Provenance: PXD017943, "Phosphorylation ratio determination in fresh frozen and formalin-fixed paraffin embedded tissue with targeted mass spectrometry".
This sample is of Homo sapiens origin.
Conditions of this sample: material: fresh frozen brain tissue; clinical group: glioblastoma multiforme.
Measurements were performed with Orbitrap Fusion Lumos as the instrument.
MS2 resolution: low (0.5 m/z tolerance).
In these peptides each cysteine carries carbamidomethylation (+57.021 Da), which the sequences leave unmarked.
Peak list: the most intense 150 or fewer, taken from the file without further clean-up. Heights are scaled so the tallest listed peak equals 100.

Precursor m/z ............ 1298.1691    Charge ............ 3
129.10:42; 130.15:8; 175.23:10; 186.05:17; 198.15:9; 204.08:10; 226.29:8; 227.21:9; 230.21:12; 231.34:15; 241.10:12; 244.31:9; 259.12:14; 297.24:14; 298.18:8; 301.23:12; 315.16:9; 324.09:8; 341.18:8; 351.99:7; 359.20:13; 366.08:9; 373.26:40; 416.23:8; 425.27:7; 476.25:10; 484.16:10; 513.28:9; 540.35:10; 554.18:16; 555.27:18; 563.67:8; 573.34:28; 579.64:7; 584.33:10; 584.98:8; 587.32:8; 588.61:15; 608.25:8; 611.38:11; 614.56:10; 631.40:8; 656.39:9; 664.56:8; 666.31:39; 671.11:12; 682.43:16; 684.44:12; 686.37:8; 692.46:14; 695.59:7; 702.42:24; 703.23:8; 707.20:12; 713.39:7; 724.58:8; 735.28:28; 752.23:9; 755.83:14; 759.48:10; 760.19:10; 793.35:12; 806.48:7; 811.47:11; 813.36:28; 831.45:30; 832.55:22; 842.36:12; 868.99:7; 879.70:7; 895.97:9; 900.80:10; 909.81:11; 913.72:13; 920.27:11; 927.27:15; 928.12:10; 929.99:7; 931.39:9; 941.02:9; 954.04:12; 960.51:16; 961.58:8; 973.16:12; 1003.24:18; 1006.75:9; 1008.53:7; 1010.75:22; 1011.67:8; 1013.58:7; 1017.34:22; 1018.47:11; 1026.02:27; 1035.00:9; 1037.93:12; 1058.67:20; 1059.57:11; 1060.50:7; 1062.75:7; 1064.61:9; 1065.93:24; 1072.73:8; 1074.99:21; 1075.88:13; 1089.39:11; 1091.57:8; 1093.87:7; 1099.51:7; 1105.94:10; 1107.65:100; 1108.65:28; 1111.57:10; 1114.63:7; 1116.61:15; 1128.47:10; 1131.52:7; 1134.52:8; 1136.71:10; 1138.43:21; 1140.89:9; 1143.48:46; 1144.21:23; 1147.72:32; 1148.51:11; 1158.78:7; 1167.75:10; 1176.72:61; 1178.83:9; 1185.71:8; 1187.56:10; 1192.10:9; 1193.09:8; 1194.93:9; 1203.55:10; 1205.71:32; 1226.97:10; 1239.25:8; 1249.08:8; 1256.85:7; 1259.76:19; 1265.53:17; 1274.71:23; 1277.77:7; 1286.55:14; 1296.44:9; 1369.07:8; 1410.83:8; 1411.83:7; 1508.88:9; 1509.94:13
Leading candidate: EEEGKEEEGGEEEEAEGGEEETKS[Phospho]PPAEEAAS[Phospho]PEK - good, 95%; alternatively EEEGKEEEGGEEEEAEGGEEET[Phospho]KSPPAEEAAS[Phospho]PEK - speculative, 5%
Too few site-determining ions to place the modification firmly.
Elemental formula: C150H232N38O79P2
Monoisotopic mass: 3891.4780 Da
Backbone bonds with an ion: 14 of 34
Source protein: Neurofilament heavy polypeptide (NEFH, P12036)
Neutral mass: 3891.485 Da
Order not fixed by the main ion series: E3-K5, G9-E11, E12-A15, G17-S24, P25-E28, P33-K35
Assignments, assuming the first:
129.10,y1-H2O
259.12,b2
351.99,b6^2
373.26,y3
416.23,b7^2
513.28,y5-H3PO4
540.35,y4
573.34,b5
584.33,y6-H3PO4
611.38,y5
682.43,y6
702.42,b6
703.23,b6 iso1
713.39,y7-H3PO4
811.47,y7
831.45,b7
895.97,b16^2
960.51,b8
961.58,b8 iso1
1008.53,b19-H2O^2
1091.57,y10-NH3
1107.65,y11-H3PO4 or y30^3
1116.61,y20^2
1167.75,y22-H3PO4^2
1187.56,y11-H2O
1203.55,b11
1205.71,y11
1274.71,y12-H3PO4